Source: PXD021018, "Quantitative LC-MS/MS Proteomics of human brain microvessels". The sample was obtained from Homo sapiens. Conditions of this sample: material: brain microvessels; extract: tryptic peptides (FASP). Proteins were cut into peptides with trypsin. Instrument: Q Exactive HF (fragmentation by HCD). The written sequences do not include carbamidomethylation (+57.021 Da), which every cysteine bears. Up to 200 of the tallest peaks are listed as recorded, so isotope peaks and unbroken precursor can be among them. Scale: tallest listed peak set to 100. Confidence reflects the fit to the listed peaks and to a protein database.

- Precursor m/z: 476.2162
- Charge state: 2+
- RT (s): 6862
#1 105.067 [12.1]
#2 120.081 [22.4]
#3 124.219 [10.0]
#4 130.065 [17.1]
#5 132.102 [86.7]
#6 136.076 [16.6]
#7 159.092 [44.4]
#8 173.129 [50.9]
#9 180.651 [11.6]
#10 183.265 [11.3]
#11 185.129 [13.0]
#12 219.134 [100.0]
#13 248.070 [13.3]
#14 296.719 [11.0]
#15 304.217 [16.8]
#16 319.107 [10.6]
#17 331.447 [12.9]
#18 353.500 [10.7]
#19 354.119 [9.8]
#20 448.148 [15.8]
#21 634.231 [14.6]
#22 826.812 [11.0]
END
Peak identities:
132.102: y1
219.134: y2
248.070: b2
319.107: b3
448.148: b4
634.231: b5
159.092: imm W
Sequences that fit:
1. SCAEWVSL	99%
Molecular formula: C41H62N10O14S; Calculated mass: 950.4168 Da; Share of listed intensity explained: 55%; Protein: ATP synthase peripheral stalk subunit d, mitochondrial (ATP5PD, O75947); Position in protein: 100-107; Species: Homo sapiens; Cleavage: one end was not made by the enzyme; Residues the ladder does not order: S1-C2